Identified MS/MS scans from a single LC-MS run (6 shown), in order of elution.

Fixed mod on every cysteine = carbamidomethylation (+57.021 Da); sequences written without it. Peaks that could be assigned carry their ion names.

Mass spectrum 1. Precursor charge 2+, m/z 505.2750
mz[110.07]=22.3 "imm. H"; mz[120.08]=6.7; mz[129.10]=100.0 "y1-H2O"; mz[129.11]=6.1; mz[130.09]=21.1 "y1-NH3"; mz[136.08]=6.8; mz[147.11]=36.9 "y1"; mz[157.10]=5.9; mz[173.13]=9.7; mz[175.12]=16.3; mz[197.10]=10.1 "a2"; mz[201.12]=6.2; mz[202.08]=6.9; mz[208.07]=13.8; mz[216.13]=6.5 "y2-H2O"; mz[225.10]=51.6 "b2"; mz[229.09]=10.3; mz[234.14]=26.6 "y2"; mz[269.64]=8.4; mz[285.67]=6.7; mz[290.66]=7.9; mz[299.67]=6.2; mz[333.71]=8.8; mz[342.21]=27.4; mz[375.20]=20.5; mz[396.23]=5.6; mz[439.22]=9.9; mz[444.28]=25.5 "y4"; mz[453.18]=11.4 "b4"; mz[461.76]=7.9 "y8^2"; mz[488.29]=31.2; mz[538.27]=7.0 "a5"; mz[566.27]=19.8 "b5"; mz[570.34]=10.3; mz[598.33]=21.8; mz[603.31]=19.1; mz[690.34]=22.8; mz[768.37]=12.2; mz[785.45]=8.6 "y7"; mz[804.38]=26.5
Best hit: SHNNLPISK
How sure: 0.99
Looks chimeric with: RKPSEINSDIAER (3+), giving y1 (175.12), y3 (375.20), y4 (488.29), b5 (598.33), y5 (603.31), y6 (690.34), y7 (804.38)

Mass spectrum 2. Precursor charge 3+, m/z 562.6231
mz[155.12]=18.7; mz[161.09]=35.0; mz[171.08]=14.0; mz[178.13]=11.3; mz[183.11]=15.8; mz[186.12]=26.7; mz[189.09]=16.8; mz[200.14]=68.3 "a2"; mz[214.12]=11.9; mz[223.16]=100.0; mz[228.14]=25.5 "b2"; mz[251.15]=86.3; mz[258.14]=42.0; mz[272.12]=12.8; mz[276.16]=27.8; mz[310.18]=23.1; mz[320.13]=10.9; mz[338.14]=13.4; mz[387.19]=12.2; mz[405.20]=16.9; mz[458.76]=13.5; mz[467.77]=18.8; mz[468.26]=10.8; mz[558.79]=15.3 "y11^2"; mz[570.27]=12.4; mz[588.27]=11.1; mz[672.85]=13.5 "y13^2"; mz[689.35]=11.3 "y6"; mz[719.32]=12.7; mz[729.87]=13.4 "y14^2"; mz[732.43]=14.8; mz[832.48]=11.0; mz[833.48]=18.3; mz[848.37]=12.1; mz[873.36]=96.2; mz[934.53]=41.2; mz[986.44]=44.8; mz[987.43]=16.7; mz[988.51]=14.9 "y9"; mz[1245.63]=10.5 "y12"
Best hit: NLNVEGAGNKNSNNLK
How sure: 0.90

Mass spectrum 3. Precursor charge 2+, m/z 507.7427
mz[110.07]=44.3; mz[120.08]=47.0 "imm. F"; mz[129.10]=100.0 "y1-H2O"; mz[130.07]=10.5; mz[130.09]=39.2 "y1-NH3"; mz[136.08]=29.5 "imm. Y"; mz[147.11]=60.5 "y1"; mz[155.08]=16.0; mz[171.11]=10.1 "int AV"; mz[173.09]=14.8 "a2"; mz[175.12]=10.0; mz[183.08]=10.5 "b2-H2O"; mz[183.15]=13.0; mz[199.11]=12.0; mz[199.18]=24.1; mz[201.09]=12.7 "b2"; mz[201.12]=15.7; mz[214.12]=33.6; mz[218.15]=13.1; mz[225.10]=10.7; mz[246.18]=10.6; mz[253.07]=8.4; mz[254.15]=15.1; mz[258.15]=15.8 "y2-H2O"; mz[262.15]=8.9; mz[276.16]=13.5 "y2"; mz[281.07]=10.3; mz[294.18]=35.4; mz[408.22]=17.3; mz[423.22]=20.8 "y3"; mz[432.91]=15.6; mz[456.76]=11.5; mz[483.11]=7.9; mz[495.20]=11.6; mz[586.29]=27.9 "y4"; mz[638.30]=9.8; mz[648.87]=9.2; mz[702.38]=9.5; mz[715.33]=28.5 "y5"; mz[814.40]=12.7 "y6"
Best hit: EAVEYFEK
How sure: 0.99

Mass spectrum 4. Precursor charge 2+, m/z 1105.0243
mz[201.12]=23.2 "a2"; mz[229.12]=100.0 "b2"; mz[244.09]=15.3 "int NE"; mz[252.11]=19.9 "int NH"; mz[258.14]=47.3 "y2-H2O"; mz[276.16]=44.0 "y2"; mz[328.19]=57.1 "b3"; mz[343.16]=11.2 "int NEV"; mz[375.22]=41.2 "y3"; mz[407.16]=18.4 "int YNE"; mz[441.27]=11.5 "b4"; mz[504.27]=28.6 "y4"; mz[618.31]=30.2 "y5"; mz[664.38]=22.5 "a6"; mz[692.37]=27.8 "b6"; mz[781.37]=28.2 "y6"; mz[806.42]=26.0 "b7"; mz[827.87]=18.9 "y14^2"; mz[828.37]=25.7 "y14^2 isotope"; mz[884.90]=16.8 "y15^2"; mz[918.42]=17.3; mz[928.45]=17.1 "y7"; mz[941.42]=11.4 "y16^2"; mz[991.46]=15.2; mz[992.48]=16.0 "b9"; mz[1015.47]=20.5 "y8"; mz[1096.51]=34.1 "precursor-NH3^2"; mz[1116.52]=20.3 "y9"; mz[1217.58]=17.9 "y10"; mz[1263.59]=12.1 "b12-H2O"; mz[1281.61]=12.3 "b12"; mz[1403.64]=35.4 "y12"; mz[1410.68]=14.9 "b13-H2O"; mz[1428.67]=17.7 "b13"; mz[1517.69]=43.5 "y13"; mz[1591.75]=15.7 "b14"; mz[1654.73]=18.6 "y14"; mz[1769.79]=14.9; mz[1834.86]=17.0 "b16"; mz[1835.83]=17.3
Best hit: VEVLNHNGETTSFYNEVEK
How sure: 0.99

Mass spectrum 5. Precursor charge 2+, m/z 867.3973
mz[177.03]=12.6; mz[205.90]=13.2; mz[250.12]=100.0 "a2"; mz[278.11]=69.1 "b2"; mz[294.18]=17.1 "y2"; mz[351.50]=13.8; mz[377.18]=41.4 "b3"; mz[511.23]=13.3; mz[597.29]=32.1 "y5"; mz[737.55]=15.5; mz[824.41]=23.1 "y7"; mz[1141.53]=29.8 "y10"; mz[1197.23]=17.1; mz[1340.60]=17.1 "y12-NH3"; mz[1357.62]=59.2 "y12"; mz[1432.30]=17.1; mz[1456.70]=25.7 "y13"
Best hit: NYVSETTDNISSEFK
How sure: 0.90

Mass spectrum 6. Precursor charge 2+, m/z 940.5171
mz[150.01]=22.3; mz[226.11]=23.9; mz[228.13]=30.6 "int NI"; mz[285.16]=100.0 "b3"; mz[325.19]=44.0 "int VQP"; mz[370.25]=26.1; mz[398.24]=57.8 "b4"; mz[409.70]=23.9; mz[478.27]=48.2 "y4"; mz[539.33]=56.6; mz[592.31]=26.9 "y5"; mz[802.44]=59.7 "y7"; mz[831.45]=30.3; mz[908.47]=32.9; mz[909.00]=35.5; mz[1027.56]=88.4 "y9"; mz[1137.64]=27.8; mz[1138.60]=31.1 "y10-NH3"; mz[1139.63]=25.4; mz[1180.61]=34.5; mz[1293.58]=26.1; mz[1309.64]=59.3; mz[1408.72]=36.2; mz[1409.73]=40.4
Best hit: VANIVEVQPQPLNPAYK
How sure: 0.90

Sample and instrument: Recorded for this sample: organism: Plasmodium falciparum. Protease: trypsin. Fragmented using HCD.